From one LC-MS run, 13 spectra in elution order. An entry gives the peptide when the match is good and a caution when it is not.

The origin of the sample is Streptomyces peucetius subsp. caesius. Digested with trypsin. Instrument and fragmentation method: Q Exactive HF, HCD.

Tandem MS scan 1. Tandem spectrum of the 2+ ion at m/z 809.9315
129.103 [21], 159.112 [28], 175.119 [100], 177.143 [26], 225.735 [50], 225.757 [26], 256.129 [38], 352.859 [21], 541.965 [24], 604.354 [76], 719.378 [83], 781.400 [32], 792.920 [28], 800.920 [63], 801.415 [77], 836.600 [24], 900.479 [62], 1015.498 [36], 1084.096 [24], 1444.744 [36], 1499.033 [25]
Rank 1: VSSVQGKVDDATTRR, 0.60
Peak annotations:
| m/z | ion |
|---|---|
| 159.11 | a2+ |
| 175.12 | y1+ |
| 256.13 | b3-H2O+ |
| 604.35 | y5+ |
| 719.38 | y6+ |
| 800.92 | precursor-H2O++ |
| 801.42 | precursor-NH3++ |
| 900.48 | b9+ |
| 1015.50 | b10+ |
| 1444.74 | b14+ |

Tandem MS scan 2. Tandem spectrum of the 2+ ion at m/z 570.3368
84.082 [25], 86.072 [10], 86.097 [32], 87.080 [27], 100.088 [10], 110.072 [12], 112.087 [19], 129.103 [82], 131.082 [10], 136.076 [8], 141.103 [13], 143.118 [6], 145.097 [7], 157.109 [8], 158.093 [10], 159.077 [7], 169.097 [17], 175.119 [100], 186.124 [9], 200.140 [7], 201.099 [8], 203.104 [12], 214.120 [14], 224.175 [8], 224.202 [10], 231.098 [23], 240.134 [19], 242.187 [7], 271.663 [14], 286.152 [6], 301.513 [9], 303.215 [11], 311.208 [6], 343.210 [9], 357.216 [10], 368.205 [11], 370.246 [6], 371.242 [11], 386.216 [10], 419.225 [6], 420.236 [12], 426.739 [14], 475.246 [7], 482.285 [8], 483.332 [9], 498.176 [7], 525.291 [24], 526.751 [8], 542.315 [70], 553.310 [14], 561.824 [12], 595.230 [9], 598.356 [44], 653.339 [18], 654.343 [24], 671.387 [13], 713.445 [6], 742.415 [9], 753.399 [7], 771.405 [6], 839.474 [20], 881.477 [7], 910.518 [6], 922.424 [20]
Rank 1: AGIKLDPNRR, 0.90
Peak annotations:
| m/z | ion |
|---|---|
| 84.08 | K-NH3 immonium |
| 86.10 | L/I immonium |
| 112.09 | R-NH3 immonium |
| 157.11 | y1-H2O+ |
| 158.09 | y1-NH3+ |
| 175.12 | y1+ |
| 357.22 | internal-KLD |
| 368.21 | internal-PNR |
| 370.25 | b4+ |
| 483.33 | b5+ |
| 525.29 | y4-NH3+ |
| 542.32 | y4+ |
| 561.82 | precursor-NH3++ |
| 598.36 | b6+ |
| 753.40 | y6-NH3+ |

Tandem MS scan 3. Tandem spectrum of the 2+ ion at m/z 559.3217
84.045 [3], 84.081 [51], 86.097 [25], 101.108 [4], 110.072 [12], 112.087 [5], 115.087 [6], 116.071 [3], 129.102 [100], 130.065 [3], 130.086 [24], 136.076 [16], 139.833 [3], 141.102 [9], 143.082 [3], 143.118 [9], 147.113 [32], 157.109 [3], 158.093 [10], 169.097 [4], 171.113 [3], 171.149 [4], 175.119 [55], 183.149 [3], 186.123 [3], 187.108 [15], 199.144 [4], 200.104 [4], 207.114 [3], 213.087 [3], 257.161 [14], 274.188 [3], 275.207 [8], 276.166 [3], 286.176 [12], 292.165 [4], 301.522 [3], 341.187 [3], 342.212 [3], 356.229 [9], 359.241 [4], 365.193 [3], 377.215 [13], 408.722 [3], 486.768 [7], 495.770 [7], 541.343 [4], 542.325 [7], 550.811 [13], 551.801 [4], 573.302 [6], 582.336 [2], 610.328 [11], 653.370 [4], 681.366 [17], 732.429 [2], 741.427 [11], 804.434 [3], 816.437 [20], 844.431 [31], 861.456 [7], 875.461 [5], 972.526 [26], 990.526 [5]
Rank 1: RIVSVADTTR, 0.90
Peak annotations:
| m/z | ion |
|---|---|
| 86.10 | L/I immonium |
| 112.09 | R-NH3 immonium |
| 157.11 | y1-H2O+ |
| 158.09 | y1-NH3+ |
| 175.12 | y1+ |
| 276.17 | y2+ |
| 377.22 | y3+ |
| 550.81 | precursor-NH3++ |
| 741.43 | b7+ |

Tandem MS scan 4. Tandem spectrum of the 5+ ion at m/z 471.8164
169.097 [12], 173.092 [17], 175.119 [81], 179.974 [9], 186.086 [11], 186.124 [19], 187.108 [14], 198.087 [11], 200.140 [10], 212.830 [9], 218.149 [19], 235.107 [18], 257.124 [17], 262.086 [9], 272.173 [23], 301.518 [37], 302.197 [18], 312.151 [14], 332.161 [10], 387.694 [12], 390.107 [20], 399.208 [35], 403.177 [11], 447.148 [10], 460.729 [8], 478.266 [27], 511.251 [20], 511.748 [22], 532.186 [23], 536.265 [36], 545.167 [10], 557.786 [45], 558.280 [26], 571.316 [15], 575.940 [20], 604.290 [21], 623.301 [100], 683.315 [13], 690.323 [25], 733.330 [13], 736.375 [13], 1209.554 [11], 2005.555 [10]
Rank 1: AANC[Carbamidomethyl]DVC[Carbamidomethyl]GKGPGFGNNISHSHR, 0.90
Peak annotations:
| m/z | ion |
|---|---|
| 175.12 | y1+ |
| 186.09 | internal-AN |
| 186.12 | internal-GK |
| 257.12 | b3+ |
| 312.15 | y5++ |
| 390.11 | internal-NC[Carbamidomethyl]D |
| 399.21 | y3+ |
| 403.18 | internal-C[Carbamidomethyl]GKG |
| 511.25 | y9++ |
| 532.19 | b5+ |
| 536.27 | y4+ |
| 604.29 | y11-H2O++ |
| 623.30 | y5+ |
| 690.32 | y13++ |
| 736.38 | y6+ |

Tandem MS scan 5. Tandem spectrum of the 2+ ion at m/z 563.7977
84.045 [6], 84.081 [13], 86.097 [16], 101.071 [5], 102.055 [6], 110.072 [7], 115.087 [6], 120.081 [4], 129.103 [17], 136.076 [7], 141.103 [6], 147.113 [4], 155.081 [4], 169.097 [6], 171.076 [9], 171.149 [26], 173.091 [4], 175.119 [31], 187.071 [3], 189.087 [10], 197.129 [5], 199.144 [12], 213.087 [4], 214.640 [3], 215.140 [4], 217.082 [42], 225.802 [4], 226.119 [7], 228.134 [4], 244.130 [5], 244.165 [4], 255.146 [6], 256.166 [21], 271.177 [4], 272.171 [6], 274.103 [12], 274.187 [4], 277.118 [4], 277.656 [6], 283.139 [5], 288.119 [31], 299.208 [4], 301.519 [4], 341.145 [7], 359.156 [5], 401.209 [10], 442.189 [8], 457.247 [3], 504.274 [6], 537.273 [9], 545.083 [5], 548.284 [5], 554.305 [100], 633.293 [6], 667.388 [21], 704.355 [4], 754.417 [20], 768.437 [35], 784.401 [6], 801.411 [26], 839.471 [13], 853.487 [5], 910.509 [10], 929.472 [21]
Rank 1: TDAATLPGQPR, 0.99
Peak annotations:
| m/z | ion |
|---|---|
| 84.05 | Q-NH3 immonium |
| 86.10 | L/I immonium |
| 101.07 | Q immonium |
| 155.08 | internal-PG |
| 173.09 | internal-AT |
| 175.12 | y1+ |
| 187.07 | internal-DA |
| 189.09 | a2+ |
| 197.13 | internal-TL-H2O |
| 215.14 | internal-TL |
| 217.08 | b2+ |
| 226.12 | internal-QP |
| 244.13 | internal-AAT |
| 255.15 | y2-NH3+ |
| 272.17 | y2+ |
| 277.66 | y5++ |
| 283.14 | internal-PGQ |
| 288.12 | b3+ |
| 341.15 | b4-H2O+ |
| 359.16 | b4+ |
| 442.19 | b5-H2O+ |
| 457.25 | y4+ |
| 537.27 | y5-NH3+ |
| 554.31 | y5+ |
| 667.39 | y6+ |
| 768.44 | y7+ |
| 839.47 | y8+ |
| 910.51 | y9+ |
Looks chimeric with: VVGAPAETEVR (2+, m/z 564.31): b2+ 199.14, b3+ 256.17, y2+ 274.19, y4+ 504.27, y6+ 704.36, y7+ 801.41, y9+ 929.47

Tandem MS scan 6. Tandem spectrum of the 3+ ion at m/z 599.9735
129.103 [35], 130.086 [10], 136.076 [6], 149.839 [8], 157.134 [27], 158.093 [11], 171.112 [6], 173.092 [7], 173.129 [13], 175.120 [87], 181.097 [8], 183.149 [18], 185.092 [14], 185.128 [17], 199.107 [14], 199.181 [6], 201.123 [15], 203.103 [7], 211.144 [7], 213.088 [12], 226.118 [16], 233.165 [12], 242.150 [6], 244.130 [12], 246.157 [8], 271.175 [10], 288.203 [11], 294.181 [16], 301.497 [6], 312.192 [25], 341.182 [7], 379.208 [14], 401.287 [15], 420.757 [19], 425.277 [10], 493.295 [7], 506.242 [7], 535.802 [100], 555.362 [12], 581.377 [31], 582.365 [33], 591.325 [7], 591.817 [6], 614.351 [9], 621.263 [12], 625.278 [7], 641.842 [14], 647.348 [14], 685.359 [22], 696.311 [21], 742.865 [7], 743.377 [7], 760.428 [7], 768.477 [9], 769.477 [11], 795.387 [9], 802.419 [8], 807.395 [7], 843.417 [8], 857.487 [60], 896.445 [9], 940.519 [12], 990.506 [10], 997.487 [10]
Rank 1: LAEDSPDPAETRDLLR, 0.99
Peak annotations:
| m/z | ion |
|---|---|
| 157.13 | a2+ |
| 158.09 | y1-NH3+ |
| 175.12 | y1+ |
| 185.13 | b2+ |
| 271.18 | y2-NH3+ |
| 288.20 | y2+ |
| 401.29 | y3+ |
| 535.80 | y9++ |
| 641.84 | y11++ |
| 685.36 | y12++ |
| 742.87 | y13++ |
| 807.40 | y14++ |

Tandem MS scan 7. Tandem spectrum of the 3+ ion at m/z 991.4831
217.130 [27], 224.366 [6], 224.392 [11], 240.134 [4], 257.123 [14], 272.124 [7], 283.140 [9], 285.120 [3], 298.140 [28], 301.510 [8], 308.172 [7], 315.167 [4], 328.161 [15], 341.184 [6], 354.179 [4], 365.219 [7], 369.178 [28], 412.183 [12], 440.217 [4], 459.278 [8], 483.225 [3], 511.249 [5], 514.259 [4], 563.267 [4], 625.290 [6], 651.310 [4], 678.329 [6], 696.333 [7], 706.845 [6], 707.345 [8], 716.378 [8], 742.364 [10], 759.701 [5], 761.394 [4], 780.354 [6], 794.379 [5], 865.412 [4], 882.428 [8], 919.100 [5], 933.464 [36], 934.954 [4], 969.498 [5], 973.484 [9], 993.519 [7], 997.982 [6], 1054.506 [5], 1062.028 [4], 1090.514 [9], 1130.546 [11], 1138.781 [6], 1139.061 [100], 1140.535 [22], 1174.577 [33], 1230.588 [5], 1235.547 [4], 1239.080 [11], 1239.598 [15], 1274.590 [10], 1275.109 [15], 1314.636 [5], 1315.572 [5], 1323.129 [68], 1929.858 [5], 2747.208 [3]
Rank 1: AAGQPAEAPGQEPWVAGPVGEQEGAEQRR, 0.99
Peak annotations:
| m/z | ion |
|---|---|
| 257.12 | internal-AGQ |
| 272.12 | internal-AEA |
| 283.14 | internal-GQP |
| 298.14 | internal-PAE |
| 328.16 | b4+ |
| 354.18 | internal-AGQP |
| 369.18 | internal-PAEA |
| 412.18 | internal-PGQE |
| 459.28 | y3+ |
| 511.25 | internal-PVGEQ |
| 625.29 | b7+ |
| 678.33 | y12++ |
| 696.33 | b8+ |
| 706.85 | y13++ |
| 707.35 | y13++ M+1 |
| 716.38 | y6+ |
| 742.36 | y14++ |
| 933.46 | y17++ |
| 973.48 | y8+ |
| 997.98 | y18++ |
| 1062.03 | y19++ |
| 1090.51 | y20++ |
| 1130.55 | y21-NH3++ |
| 1139.06 | y21++ |
| 1174.58 | y22++ |
| 1230.59 | y23-NH3++ |
| 1239.08 | y23++ |
| 1274.59 | y24++ |
| 1314.64 | y25-NH3++ |
| 1323.13 | y25++ |

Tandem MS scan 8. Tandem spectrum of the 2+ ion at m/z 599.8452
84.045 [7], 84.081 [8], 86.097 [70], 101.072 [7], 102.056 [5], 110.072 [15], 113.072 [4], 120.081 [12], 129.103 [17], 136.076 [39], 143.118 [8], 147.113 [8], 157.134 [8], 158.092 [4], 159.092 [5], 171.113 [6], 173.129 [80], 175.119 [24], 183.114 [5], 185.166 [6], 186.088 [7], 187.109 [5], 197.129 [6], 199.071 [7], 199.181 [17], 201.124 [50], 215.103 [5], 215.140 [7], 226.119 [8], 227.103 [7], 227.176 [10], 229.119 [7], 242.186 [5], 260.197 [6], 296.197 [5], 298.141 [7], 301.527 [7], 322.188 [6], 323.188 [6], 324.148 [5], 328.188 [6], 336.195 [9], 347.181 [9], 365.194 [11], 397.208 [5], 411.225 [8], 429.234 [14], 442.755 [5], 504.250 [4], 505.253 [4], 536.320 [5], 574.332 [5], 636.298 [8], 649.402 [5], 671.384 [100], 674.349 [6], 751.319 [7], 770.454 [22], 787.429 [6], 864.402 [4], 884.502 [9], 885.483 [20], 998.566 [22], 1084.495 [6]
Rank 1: TVLDVPGALASR, 0.99
Peak annotations:
| m/z | ion |
|---|---|
| 86.10 | L/I immonium |
| 158.09 | y1-NH3+ |
| 173.13 | a2+ |
| 175.12 | y1+ |
| 183.11 | b2-H2O+ |
| 187.11 | internal-DV-CO |
| 197.13 | internal-VP |
| 201.12 | b2+ |
| 215.10 | internal-DV |
| 226.12 | internal-PGA |
| 229.12 | internal-LD |
| 296.20 | b3-H2O+ |
| 328.19 | internal-VLD |
| 336.20 | y7++ |
| 411.23 | b4-H2O+ |
| 429.23 | b4+ |
| 574.33 | y6+ |
| 671.38 | y7+ |
| 770.45 | y8+ |
| 885.48 | y9+ |
| 998.57 | y10+ |

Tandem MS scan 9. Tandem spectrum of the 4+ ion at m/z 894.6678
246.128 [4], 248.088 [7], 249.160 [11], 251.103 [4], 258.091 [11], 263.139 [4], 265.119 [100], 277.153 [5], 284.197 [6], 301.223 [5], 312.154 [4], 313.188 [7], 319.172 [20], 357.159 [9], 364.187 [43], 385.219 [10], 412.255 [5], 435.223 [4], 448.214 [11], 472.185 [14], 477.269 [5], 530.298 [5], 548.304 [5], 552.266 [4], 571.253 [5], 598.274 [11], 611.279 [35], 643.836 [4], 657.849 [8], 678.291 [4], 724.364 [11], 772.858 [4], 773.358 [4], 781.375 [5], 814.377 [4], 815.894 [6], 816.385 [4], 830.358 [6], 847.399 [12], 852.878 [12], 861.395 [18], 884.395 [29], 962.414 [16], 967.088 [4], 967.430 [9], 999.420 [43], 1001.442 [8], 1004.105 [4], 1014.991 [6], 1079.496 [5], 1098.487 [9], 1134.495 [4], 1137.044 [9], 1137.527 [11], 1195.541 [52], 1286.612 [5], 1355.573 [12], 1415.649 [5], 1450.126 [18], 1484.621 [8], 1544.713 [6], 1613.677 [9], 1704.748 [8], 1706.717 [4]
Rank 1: TYVIAQPC[Carbamidomethyl]VDVKDKAC[Carbamidomethyl]IEEC[Carbamidomethyl]PVDC[Carbamidomethyl]IYEGSR via the M+1 peak, 0.75; else TYVIAEPC[Carbamidomethyl]VDVKDKAC[Carbamidomethyl]IEEC[Carbamidomethyl]PVDC[Carbamidomethyl]IYEGSR, 0.15
Peak annotations under the best match:
| m/z | ion |
|---|---|
| 249.16 | internal-IY-CO |
| 258.09 | internal-PC[Carbamidomethyl] |
| 263.14 | internal-YV |
| 265.12 | b2+ |
| 277.15 | internal-IY |
| 284.20 | internal-VIA |
| 312.15 | internal-PVD |
| 313.19 | internal-IAQ |
| 319.17 | y3+ |
| 357.16 | internal-PC[Carbamidomethyl]V |
| 364.19 | b3+ |
| 412.26 | internal-VIAQ |
| 448.21 | y4+ |
| 472.19 | internal-PC[Carbamidomethyl]VD |
| 477.27 | b4+ |
| 530.30 | b5-H2O+ |
| 548.30 | b5+ |
| 571.25 | internal-PC[Carbamidomethyl]VDV |
| 598.27 | y10++ |
| 611.28 | y5+ |
| 678.29 | y11++ |
| 724.36 | y6+ |
| 884.40 | y7+ |
| 967.09 | y24+++ |
| 967.43 | y24+++ M+1 |
| 999.42 | y8+ |
| 1098.49 | y9+ |
| 1195.54 | y10+ |
| 1355.57 | y11+ |
| 1450.13 | y24++ |
| 1484.62 | y12+ |

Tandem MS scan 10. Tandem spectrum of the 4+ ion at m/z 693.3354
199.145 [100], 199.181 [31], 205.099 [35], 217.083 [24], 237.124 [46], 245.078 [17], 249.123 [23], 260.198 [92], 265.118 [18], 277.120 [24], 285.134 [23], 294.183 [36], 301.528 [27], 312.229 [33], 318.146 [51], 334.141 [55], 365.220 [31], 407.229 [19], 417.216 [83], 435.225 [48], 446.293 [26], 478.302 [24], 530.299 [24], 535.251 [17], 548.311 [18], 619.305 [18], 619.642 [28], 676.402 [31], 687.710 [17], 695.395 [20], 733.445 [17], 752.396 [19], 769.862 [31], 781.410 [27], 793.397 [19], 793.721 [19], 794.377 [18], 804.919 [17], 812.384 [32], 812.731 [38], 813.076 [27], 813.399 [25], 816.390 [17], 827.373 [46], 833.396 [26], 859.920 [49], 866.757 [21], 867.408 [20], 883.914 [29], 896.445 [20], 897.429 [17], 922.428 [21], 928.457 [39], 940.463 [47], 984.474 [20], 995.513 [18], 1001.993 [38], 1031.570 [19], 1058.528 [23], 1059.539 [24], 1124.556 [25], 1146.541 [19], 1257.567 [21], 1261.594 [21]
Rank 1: ATYGFEVFHSEVNEEQGVREAMLK, 0.90
Peak annotations:
| m/z | ion |
|---|---|
| 260.20 | y2+ |
| 318.15 | b3-H2O+ |
| 334.14 | internal-GFE |
| 619.31 | y16+++ |
| 619.64 | y16+++ M+1 |
| 793.40 | y20+++ |
| 812.38 | y21+++ |
| 816.39 | y14++ |
| 859.92 | y15++ |
| 866.76 | y22+++ |
| 897.43 | b8-H2O+ |
| 928.46 | y16++ |
| 1001.99 | y17++ |
| 1031.57 | y9+ |
Looks chimeric with: VVLLDGGYHEVDSSELAFK (3+, m/z 693.36): b2+ 199.15, y2+ 294.18, b3+ 312.23, y3+ 365.22, y4+ 478.30, y7+ 781.41, y8+ 896.45, y9+ 995.51, y10+ 1124.56

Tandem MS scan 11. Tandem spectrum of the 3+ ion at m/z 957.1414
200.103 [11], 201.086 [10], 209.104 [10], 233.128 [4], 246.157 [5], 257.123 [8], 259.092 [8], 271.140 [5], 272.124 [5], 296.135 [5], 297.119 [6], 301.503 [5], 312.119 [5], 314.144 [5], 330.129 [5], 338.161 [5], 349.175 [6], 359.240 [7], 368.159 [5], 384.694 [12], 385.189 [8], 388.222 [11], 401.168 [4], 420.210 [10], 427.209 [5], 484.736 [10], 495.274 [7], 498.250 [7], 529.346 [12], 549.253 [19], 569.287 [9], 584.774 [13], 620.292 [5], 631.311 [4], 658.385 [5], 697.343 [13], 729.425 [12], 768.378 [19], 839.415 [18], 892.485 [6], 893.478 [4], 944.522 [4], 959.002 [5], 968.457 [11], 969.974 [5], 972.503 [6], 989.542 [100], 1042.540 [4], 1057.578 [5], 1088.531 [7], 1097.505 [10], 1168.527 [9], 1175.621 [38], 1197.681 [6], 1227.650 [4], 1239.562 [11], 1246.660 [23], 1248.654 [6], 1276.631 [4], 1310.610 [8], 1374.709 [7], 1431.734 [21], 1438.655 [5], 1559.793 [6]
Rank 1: HAFAAAQAAEEAAAQGQAWPYAEAVLAR, 0.99
Peak annotations:
| m/z | ion |
|---|---|
| 200.10 | internal-AQ |
| 201.09 | internal-AE |
| 209.10 | b2+ |
| 246.16 | y2+ |
| 257.12 | internal-AQG |
| 259.09 | internal-EE |
| 271.14 | internal-AAQ |
| 272.12 | internal-AAE |
| 312.12 | internal-AEE-H2O |
| 314.14 | internal-QGQ |
| 330.13 | internal-AEE |
| 338.16 | b3-H2O+ |
| 349.18 | b7++ |
| 359.24 | y3+ |
| 384.69 | b8++ |
| 401.17 | internal-AAEE |
| 420.21 | b9++ |
| 427.21 | b4+ |
| 484.74 | b10++ |
| 495.27 | y9++ |
| 498.25 | b5+ |
| 529.35 | y5+ |
| 549.25 | b11++ |
| 569.29 | b6+ |
| 584.77 | b12++ |
| 620.29 | b13++ |
| 631.31 | internal-PYAEAV |
| 658.39 | y6+ |
| 697.34 | b7+ |
| 729.43 | y7+ |
| 768.38 | b8+ |
| 839.42 | b9+ |
| 892.49 | y8+ |
| 968.46 | b10+ |
| 972.50 | y9-NH3+ |
| 989.54 | y9+ |
| 1097.51 | b11+ |
| 1168.53 | b12+ |
| 1175.62 | y10+ |
| 1239.56 | b13+ |
| 1246.66 | y11+ |
| 1310.61 | b14+ |
| 1374.71 | y12+ |
| 1431.73 | y13+ |
| 1438.66 | b15+ |
| 1559.79 | y14+ |

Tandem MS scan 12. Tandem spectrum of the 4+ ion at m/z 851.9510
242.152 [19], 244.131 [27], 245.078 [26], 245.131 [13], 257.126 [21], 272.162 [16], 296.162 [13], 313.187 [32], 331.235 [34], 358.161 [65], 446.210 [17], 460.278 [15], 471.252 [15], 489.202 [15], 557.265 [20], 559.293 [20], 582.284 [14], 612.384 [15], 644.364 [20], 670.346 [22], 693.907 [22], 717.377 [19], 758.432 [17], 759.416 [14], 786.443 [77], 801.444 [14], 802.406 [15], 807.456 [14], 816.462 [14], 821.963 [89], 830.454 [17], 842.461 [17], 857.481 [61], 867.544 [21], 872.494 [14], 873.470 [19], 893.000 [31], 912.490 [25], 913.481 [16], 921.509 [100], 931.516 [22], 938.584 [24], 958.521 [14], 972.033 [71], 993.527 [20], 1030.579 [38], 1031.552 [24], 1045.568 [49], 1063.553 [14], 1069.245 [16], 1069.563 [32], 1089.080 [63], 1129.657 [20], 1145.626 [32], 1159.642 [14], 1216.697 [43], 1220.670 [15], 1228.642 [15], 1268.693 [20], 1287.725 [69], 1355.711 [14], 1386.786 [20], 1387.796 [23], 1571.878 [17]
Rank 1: AQLDELMADKLSFTGAAAGQVASVVSRVEEIAK, 0.99
Peak annotations:
| m/z | ion |
|---|---|
| 242.15 | internal-QL |
| 244.13 | internal-DK |
| 245.08 | internal-DE |
| 245.13 | internal-LM |
| 257.13 | internal-AGQ |
| 296.16 | b3-NH3+ |
| 313.19 | b3+ |
| 331.24 | y3+ |
| 358.16 | internal-LDE |
| 446.21 | internal-MADK |
| 460.28 | y4+ |
| 489.20 | internal-DELM |
| 557.27 | b5+ |
| 644.36 | y12++ |
| 670.35 | b6+ |
| 693.91 | y13++ |
| 786.44 | y15++ |
| 821.96 | y16++ |
| 857.48 | y17++ |
| 893.00 | y18++ |
| 912.49 | y27+++ |
| 921.51 | y19++ |
| 931.52 | y8+ |
| 972.03 | y20++ |
| 1030.58 | y9+ |
| 1031.55 | y30+++ |
| 1045.57 | y21++ |
| 1069.25 | y31+++ |
| 1089.08 | y22++ |
| 1129.66 | y10+ |
| 1145.63 | y23++ |
| 1216.70 | y11+ |
| 1228.64 | b11+ |
| 1287.73 | y12+ |
| 1386.79 | y13+ |
| 1387.80 | y13+ M+1 |
| 1571.88 | y15+ |

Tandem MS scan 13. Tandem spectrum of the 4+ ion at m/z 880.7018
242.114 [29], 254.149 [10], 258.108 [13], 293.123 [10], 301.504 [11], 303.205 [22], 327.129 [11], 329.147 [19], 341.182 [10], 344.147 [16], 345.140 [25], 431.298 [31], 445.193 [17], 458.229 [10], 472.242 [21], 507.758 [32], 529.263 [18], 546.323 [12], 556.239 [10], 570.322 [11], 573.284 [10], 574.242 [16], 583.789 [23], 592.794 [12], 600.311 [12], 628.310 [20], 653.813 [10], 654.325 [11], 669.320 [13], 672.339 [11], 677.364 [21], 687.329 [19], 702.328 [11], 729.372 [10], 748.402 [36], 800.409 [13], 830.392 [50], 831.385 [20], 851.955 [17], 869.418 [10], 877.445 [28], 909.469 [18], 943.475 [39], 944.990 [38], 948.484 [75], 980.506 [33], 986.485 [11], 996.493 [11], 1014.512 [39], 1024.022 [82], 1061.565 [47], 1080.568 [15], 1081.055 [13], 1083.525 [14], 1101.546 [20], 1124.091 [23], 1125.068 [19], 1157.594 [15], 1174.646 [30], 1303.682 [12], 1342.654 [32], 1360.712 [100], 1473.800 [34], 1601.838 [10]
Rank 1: DVETKEQIASTASISAADTQIGELIAEAMDKVGK, 0.99
Peak annotations:
| m/z | ion |
|---|---|
| 258.11 | internal-EQ |
| 303.21 | y3+ |
| 327.13 | internal-DTQ-H2O |
| 344.15 | b3+ |
| 345.14 | internal-DTQ |
| 431.30 | y4+ |
| 445.19 | b4+ |
| 472.24 | b8++ |
| 507.76 | b9++ |
| 546.32 | y5+ |
| 573.28 | b5+ |
| 592.79 | b11-H2O++ |
| 628.31 | b12-H2O++ |
| 672.34 | y13-NH3++ |
| 677.36 | y6+ |
| 702.33 | b6+ |
| 748.40 | y7+ |
| 830.39 | b7+ |
| 851.96 | y16++ |
| 877.45 | y8+ |
| 909.47 | y17++ |
| 943.48 | b8+ |
| 944.99 | y18++ |
| 948.48 | y9+ |
| 980.51 | y19++ |
| 996.49 | b9-H2O+ |
| 1014.51 | b9+ |
| 1024.02 | y20++ |
| 1061.57 | y10+ |
| 1080.57 | y21++ |
| 1083.53 | b10-H2O+ |
| 1101.55 | b10+ |
| 1124.09 | y22++ |
| 1174.65 | y11+ |
| 1303.68 | y12+ |
| 1342.65 | b13-H2O+ |
| 1360.71 | y13+ |
| 1473.80 | y14+ |
| 1601.84 | y15+ |